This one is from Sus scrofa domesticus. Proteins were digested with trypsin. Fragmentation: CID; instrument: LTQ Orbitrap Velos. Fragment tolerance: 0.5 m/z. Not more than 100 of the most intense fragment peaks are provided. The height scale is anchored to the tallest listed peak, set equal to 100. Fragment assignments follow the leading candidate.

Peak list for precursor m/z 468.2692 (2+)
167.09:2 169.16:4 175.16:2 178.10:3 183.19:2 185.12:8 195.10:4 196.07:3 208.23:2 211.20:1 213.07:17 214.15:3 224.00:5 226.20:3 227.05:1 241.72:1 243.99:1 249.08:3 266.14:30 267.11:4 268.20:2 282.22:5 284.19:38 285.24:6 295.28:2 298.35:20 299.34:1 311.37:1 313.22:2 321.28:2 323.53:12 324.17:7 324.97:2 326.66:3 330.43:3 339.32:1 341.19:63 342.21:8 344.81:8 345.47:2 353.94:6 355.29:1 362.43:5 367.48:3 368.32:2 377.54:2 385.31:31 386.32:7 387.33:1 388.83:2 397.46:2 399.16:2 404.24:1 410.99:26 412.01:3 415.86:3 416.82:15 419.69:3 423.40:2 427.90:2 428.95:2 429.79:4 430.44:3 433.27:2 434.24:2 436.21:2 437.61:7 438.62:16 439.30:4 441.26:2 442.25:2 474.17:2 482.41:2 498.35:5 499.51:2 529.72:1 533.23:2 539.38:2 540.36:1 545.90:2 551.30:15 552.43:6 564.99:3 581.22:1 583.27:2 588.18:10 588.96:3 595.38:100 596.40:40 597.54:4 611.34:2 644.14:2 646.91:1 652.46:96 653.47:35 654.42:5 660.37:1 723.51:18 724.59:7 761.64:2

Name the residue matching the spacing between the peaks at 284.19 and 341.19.
The gap amounts to 57.00; the matching residue is glycine (G) at residue mass 57.02.

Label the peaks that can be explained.
y1+ (175.16) | y3+ (385.31) | y4+ (498.35) | y5+ (595.38) | y5++ (298.35) | y6+ (652.46) | y7+ (723.51) | y8++ (410.99) | b2+ (213.07) | b3+ (284.19) | b4+ (341.19) | b6+ (551.30) | b2-H2O+ (195.10) | b3-H2O+ (266.14) | a2+ (185.12) | y3+ isotope (386.32) | y4+ isotope (499.51) | b6+ isotope (552.43) | y5+ isotope (596.40) | y6+ isotope (653.47) | y7+ isotope (724.59)

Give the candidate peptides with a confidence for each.
DPAGPLPLR 99%

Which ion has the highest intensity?
The ion y5+ gives the peak at m/z 595.38; it corresponds to the last 5 residues (PLPLR), charge 1+.